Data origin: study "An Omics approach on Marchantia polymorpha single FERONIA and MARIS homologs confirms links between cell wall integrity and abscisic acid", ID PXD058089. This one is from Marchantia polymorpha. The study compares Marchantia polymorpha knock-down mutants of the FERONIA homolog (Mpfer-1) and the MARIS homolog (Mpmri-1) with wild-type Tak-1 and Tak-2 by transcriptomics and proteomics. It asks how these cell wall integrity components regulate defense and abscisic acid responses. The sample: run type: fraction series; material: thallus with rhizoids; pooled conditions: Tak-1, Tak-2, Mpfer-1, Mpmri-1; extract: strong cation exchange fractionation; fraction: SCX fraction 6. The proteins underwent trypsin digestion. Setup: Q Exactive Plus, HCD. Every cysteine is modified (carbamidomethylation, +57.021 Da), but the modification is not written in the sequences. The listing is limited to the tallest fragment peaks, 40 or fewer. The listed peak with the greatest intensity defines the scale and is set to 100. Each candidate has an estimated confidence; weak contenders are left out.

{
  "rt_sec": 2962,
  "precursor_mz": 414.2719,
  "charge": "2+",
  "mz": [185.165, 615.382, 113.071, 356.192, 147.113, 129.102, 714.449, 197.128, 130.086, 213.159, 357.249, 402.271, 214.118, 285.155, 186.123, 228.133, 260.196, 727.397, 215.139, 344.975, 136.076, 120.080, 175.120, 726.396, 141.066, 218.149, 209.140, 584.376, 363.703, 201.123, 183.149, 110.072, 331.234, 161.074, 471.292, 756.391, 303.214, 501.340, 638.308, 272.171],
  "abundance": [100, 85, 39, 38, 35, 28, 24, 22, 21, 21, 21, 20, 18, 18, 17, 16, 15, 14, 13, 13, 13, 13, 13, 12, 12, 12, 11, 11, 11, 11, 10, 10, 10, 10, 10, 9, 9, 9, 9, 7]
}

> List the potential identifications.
{"LVNVAAIK": "99%"}

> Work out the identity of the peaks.
147.113  y1
260.196  y2
331.234  y3
402.271  y4
501.340  y5
615.382  y6
714.449  y7
213.159  b2
129.102  y1-H2O
130.086  y1-NH3
185.165  a2
186.123  int. VN-CO
214.118  int. VN
285.155  int. NVA
356.192  int. NVAA

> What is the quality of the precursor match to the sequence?
The theoretical value, m/z 414.2711, yields a relative error of +1.9 ppm.

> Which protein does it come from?
Armadillo-like helical domain-containing protein (Mp_7g11460, A0AAF6BYF2), residues 609 to 616; it is shared, with other genes numbering 1.